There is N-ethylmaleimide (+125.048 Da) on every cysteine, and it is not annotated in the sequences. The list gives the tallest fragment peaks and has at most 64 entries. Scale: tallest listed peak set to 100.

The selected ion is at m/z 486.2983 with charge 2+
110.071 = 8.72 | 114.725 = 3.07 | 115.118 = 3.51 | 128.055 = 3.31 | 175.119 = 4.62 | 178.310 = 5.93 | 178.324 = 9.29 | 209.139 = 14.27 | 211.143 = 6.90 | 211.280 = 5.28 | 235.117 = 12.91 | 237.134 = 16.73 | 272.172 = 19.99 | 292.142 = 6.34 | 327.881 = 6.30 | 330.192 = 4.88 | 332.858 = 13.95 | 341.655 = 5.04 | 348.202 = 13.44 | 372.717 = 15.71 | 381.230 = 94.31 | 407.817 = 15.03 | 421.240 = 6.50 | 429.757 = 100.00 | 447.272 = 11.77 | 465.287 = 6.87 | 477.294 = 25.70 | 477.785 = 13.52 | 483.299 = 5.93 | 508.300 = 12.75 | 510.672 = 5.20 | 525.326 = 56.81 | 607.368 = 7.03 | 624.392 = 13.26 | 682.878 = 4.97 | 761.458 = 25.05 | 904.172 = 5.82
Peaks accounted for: 175.119 (y1 +R), 272.172 (y2 +P), 525.326 (y4 +PR), 624.392 (y5 +V), 761.458 (y6 +H), 381.230 (y6²⁺), 429.757 (y7²⁺ +P), 211.143 (b2 +LP), 348.202 (b3 +H), 447.272 (b4 +V), 508.300 (y4-NH3), 607.368 (y5-NH3), 372.717 (y6-NH3²⁺), 421.240 (y7-NH3²⁺), 330.192 (b3-H2O), 477.294 (prec-H2O²⁺), 477.785 (prec-NH3²⁺), 209.139 (internal HV-CO), 235.117 (internal PH), 237.134 (internal HV), 110.071 (imm. H)
Possible sequences:
1. LPHVPRPR [99%]
Modifications: none | Formula: C44H74N16O9 | Monoisotopic mass: 970.5825 Da | Error: -0.4 ppm | Cleavages seen: 6 of 7 | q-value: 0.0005 | Precursor neutral mass: 970.582 Da

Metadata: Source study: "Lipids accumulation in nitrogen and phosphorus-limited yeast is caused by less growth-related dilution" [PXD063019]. Species listed for the study: Yarrowia lipolytica and Rhodotorula toruloides. Sample conditions: strain: IFO0880; material: cells; method: label-free data-dependent acquisition, Orbitrap Fusion Lumos. Digestion was done with trypsin. Fragmentation by HCD.